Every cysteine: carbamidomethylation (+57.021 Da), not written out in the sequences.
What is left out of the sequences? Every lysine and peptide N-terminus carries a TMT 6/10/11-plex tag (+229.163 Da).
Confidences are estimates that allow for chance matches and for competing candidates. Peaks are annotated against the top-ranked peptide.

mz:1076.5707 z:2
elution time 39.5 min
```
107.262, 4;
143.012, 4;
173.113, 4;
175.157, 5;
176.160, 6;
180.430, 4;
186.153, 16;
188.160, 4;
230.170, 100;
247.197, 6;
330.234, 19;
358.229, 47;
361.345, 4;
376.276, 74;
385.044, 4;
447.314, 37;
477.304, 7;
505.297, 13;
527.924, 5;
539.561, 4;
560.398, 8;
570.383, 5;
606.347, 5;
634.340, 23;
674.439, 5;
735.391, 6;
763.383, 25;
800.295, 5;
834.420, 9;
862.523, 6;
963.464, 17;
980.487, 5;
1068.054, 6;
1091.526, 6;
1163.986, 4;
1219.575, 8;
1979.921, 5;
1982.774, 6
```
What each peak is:
230.170,whole tag
376.276,y1
358.229,b1
447.314,y2
763.383,b4
634.340,b3
330.234,a1
963.464,b6
505.297,b2
834.420,b5
1219.575,b8
560.398,y3
477.304,a2
862.523,y6
735.391,a4
1068.054,p-NH3++
1091.526,b7
674.439,y4
606.347,a3
Putative peptide: QFEEAEQQASTNLAK
Est. probability: 0.99
Chemical formula: C87[13C]8H152N22[15N]2O32 | Calculated mass: 2151.1214 Da | Error: +2.5 ppm | Share of listed intensity explained: 81% | Cleavages seen: 13 of 14 | From protein: Myosin-7B (Myh7b, A2AQP0) | Observed mass: 2151.127 Da | Residues whose order the peaks leave open: S10-T11

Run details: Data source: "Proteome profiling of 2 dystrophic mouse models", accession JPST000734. Source organism: Mus musculus. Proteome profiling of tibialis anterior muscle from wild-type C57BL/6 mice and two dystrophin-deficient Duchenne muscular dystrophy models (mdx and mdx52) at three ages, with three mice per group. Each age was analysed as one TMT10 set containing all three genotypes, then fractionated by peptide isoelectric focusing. Sample details: strain: C57BL/6 background; material: tibialis anterior muscle; health: mixed: healthy and Duchenne muscular dystrophy models; time: 80 weeks of age; multiplexed genotypes: wild type, mdx, mdx52 (3 mice each); fraction: IEF fraction 35. Enzyme used for proteolysis: trypsin. The peptide ions were fragmented by HCD; the mass spectrometer was Q Exactive.